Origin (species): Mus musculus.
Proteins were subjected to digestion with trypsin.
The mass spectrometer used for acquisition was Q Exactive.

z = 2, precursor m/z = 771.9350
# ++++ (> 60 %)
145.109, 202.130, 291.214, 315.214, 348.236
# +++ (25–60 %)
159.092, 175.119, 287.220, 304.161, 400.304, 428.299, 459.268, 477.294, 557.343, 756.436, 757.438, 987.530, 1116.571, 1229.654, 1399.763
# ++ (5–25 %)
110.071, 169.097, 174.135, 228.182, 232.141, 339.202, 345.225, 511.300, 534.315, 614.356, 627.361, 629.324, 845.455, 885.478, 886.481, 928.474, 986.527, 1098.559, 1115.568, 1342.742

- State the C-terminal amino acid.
  Arginine [R].

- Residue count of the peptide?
  Length: 13 residues.

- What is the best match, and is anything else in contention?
  * [iTRAQ4plex]-GLIETEGPLQVSR - 99%

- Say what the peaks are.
  m/z 145.11: intact tag
m/z 174.14: a1
m/z 175.12: y1
m/z 202.13: b1
m/z 287.22: a2
m/z 315.21: b2
m/z 339.20: internal PLQ
m/z 400.30: a3
m/z 428.30: b3
m/z 557.34: b4
m/z 756.44: y7
m/z 885.48: y8
m/z 986.53: y9
m/z 1115.57: y10

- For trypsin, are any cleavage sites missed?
  It has none.

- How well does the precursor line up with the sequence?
  The error is +1.3 ppm, given a calculated m/z of 771.9340.